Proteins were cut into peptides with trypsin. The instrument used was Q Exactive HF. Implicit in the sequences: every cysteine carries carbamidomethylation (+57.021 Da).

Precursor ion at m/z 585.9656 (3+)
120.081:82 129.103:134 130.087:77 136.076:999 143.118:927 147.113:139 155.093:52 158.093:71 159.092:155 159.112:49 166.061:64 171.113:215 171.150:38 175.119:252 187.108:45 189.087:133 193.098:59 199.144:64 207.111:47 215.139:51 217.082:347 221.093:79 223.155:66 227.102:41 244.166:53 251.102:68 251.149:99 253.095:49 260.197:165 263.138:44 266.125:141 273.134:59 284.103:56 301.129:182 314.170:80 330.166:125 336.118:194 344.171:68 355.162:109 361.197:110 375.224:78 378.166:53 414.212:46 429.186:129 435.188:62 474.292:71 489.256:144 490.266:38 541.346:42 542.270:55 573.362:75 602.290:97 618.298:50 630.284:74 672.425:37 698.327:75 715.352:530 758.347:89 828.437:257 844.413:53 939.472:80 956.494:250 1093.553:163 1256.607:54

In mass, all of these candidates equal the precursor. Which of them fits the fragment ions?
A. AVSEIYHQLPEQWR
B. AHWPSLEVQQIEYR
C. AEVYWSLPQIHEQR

Option: A; peptide: AVSEIYHQLPEQWR. The counts of b and y ions that match are 10 for A, 1 for B and 1 for C.

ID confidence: 0.99
Assignments: 175.119 (y(1)) | 361.197 (y(2)) | 489.256 (y(3)) | 618.298 (y(4)) | 715.352 (y(5)) | 828.437 (y(6)) | 956.494 (y(7)) | 1093.553 (y(8)) | 1256.607 (y(9)) | 171.113 (b(2)) | 158.093 (y(1)-NH3) | 344.171 (y(2)-NH3) | 698.327 (y(5)-NH3) | 939.472 (y(7)-NH3) | 143.118 (a(2)) | 159.112 (internal VS-CO) | 187.108 (internal VS) | 189.087 (internal SE-CO) | 217.082 (internal SE) | 227.102 (internal PE) | 266.125 (internal HQ) | 273.134 (internal YH-CO) | 301.129 (internal YH) | 330.166 (internal SEI) | 355.162 (internal PEQ) | 414.212 (internal IYH) | 429.186 (internal YHQ) | 542.270 (internal IYHQ) | 136.076 (Y immonium) | 159.092 (W immonium)
Likely also present: YGDYVVVDIK (2+), giving 147.113 (y(1)) | 221.093 (b(2)) | 260.197 (y(2)) | 336.118 (b(3)) | 375.224 (y(3)) | 474.292 (y(4)) | 573.362 (y(5)) | 672.425 (y(6))